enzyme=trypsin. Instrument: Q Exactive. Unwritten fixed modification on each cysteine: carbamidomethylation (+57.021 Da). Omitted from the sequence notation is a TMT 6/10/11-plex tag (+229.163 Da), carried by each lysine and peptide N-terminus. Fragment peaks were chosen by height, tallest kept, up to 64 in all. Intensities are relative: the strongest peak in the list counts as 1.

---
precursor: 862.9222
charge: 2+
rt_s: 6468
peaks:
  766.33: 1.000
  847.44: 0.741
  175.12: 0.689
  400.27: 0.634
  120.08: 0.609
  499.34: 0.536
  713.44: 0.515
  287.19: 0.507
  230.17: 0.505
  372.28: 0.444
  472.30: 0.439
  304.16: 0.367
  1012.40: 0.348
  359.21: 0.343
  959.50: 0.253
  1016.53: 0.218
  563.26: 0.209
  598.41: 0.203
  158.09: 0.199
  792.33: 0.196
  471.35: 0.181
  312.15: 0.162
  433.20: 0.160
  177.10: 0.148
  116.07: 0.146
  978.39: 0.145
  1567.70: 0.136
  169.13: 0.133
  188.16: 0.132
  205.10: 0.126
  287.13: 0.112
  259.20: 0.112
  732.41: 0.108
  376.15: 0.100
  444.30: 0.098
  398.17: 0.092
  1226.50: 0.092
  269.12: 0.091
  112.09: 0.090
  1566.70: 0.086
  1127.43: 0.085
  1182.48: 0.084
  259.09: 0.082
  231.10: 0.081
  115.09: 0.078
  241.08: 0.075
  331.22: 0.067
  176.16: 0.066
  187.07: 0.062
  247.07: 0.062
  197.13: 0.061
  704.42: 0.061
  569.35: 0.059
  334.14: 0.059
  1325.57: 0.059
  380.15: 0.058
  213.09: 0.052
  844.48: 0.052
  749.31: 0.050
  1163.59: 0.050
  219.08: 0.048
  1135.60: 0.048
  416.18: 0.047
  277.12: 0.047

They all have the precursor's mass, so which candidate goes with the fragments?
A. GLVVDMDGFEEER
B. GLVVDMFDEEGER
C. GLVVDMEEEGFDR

Selected: A, GLVVDMDGFEEER. Ion matches (b and y): 17 for A, 12 for B and 11 for C.

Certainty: 99%
Peak labels:
immonium R-NH3	112.09
immonium F	120.08
y1-NH3	158.09
y1	175.12
GF-CO internal	177.10
GF internal	205.10
DM-CO internal	219.08
intact tag	230.17
EE-CO internal	231.10
EE-H2O internal	241.08
DM internal	247.07
EE internal	259.09
a1	259.20
FE internal	277.12
y2-NH3	287.13
b1	287.19
y2	304.16
GFE internal	334.14
a2	372.28
b2	400.27
y3-NH3	416.18
y3	433.20
a3	471.35
b3	499.34
b4	598.41
b5	713.44
y6-NH3	749.31
y6	766.33
b6	844.48
b7	959.50
y8	1012.40
b8	1016.53
y9	1127.43
a9	1135.60
b9	1163.59
y10	1226.50
y11	1325.57